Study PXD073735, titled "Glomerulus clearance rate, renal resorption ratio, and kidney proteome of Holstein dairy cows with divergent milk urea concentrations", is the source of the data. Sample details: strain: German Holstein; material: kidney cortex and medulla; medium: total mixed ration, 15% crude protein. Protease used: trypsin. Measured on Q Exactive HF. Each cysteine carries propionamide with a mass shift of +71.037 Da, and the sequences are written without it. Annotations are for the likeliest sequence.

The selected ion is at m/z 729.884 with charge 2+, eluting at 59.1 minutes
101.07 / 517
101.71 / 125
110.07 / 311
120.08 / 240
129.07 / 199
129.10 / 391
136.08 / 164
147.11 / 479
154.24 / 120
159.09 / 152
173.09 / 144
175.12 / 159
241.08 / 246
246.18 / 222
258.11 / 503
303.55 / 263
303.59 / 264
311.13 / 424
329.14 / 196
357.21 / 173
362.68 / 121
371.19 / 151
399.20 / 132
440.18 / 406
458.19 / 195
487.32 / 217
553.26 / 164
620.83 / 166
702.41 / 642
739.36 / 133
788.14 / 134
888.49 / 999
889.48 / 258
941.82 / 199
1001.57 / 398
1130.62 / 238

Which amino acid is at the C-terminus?
Lysine, i.e. K.

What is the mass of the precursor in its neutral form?
1457.753 Da = 2 × (m/z − 1.00728).

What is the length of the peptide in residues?
The peptide has 12 residues.

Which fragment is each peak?
y7 (888.49) | y6 (702.41) | imm(Q) (101.07) | int(QE) (258.11) | y1 (147.11) | b3-H2O (311.13) | b4-H2O (440.18) | y8 (1001.57) | y1-H2O (129.10) | y9 (1130.62) | y2 (246.18) | y4 (487.32) | b3 (329.14) | b4 (458.19) | y3-NH3 (357.21) | y10-H2O++ (620.83) | b5-H2O (553.26) | imm(W) (159.09) | int(QEL) (371.19) | a2 (173.09)

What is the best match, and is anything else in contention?
1. EAQELWSQLQVK (98%)

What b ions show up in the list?
b3 and b4.